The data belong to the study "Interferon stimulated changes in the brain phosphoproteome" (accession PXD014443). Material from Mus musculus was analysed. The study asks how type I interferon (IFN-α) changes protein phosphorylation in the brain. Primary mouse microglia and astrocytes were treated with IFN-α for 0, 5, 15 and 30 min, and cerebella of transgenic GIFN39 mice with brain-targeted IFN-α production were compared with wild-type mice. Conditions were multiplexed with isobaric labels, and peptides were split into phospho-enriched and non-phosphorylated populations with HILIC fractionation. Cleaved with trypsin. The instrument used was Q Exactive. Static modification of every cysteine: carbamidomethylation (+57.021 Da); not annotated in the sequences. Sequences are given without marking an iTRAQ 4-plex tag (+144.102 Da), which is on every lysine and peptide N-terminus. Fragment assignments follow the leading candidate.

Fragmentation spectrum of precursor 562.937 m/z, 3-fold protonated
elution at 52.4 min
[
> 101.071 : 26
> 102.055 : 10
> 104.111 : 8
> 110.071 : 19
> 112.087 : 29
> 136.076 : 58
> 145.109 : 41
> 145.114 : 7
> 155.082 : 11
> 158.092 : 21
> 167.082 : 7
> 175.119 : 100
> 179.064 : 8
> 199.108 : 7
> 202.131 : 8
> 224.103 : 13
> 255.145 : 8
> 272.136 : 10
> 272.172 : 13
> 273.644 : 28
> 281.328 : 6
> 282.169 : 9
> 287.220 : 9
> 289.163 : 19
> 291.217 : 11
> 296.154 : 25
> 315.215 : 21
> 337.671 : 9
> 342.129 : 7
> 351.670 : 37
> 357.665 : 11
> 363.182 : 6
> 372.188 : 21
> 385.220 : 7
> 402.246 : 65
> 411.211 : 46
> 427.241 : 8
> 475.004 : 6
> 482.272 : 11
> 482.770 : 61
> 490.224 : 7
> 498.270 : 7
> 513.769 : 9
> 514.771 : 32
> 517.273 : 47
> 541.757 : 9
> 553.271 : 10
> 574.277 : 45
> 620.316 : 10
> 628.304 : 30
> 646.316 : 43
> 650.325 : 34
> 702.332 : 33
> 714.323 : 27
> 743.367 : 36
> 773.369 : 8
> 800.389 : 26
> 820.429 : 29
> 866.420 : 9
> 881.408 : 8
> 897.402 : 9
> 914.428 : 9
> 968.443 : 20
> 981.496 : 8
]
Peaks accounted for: {"175.12": "y1 +R", "289.16": "y2 +N", "402.25": "y3 +L", "517.27": "y4 +D", "646.32": "y5 +E", "743.37": "y6 +P", "372.19": "y6^2+", "800.39": "y7 +G", "914.43": "y8 +N", "282.17": "b1 +H", "411.21": "b2 +E", "574.28": "b3 +Y", "702.33": "b4 +Q", "351.67": "b4^2+", "773.37": "b5 +A", "158.09": "y1-NH3", "272.14": "y2-NH3", "385.22": "y3-NH3", "628.30": "y5-H2O", "363.18": "y6-H2O^2+", "897.40": "y8-NH3", "968.44": "y9-NH3", "155.08": "internal-GP", "342.13": "internal-PED", "101.07": "Imm-Q", "102.06": "Imm-E", "110.07": "Imm-H", "112.09": "Imm-R-NH3", "136.08": "Imm-Y", "145.11": "whole tag"}
Best hit: HEYQANGPEDLNR
Confidence: very strong
Competing matches: none close
PTMs: only the fixed ones; Elemental formula: C68[13C]3H107N22[15N]O25; Matched intensity: 64%; Cleavages seen: 12 of 12; Source protein: Destrin (Dstn, Q9R0P5); Residues: 133-145; Species: Mus musculus; Measured neutral mass: 1685.789 Da